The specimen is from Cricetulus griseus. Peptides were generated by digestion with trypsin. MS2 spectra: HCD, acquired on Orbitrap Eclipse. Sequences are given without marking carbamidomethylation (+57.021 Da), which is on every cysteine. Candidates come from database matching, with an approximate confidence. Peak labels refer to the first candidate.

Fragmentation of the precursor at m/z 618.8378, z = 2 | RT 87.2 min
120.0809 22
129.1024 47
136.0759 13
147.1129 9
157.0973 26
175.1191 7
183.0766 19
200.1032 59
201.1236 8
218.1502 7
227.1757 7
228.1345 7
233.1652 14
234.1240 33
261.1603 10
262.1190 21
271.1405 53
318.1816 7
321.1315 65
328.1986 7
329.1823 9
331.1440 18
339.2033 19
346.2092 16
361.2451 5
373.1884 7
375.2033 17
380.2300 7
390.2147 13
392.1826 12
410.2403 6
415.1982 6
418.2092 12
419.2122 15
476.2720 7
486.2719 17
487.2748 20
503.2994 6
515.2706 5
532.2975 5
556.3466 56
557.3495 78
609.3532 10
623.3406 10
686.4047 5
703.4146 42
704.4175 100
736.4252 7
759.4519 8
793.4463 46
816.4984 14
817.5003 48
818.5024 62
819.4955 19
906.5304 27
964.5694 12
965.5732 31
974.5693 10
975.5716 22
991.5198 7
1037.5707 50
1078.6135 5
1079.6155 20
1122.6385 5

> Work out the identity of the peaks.
147.1129 y1 +K, 361.2451 y3 +TL, 476.2720 y4 +D, 623.3406 y5 +F, 736.4252 y6 +L, 793.4463 y7 +G, 906.5304 y8 +L, 1037.5707 y9 +M, 200.1032 b2 +AQ, 331.1440 b3 +M, 129.1024 y1-H2O, 183.0766 b2-NH3, 318.1816 GLF internal, 373.1884 QML internal, 120.0809 imm(F)

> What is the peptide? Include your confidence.
- AQMLGLFDTLK (prob. 99%)
Another precursor seems to contribute: GVNFLFPIQAK/2 at m/z 617.36, with 157.0973 b2, 218.1502 y2, 271.1405 b3, 346.2092 y3, 418.2092 b4, 556.3466 y5, 703.4146 y6, 816.4984 y7